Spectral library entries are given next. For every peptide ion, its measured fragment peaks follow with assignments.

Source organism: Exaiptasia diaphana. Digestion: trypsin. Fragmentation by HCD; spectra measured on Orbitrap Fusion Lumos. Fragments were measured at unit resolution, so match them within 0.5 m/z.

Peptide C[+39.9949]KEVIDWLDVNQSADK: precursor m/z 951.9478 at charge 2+
120.15,235 129.16,535 [y1-H2O] 136.12,346 226.18,235 272.18,374 [b2] 300.21,231
361.23,300 383.25,547 [b3-H2O] 401.24,684 [b3] 411.24,564 420.22,273 [y4] 472.28,388 [a4]
500.25,885 [b4] 501.29,255 [b4 iso1] 502.29,273 514.30,252 [b8++] 524.35,429 585.45,368
613.40,265 [b5] 653.34,294 662.34,492 [y6] 728.37,318 [b6] 752.42,241 761.41,345 [y7]
876.45,675 [y8] 877.46,252 [y8 iso1] 880.48,479 [y15++] 989.52,569 [y9] 990.48,421 [y9 iso1] 993.53,428
1106.60,617 1107.61,234 1175.60,619 [y10] 1176.61,327 [y10 iso1] 1262.72,253 1290.67,691 [y11]
1291.65,468 [y11 iso1] 1359.78,1000 1360.78,396 1403.69,294 [y12]
How sure: 0.90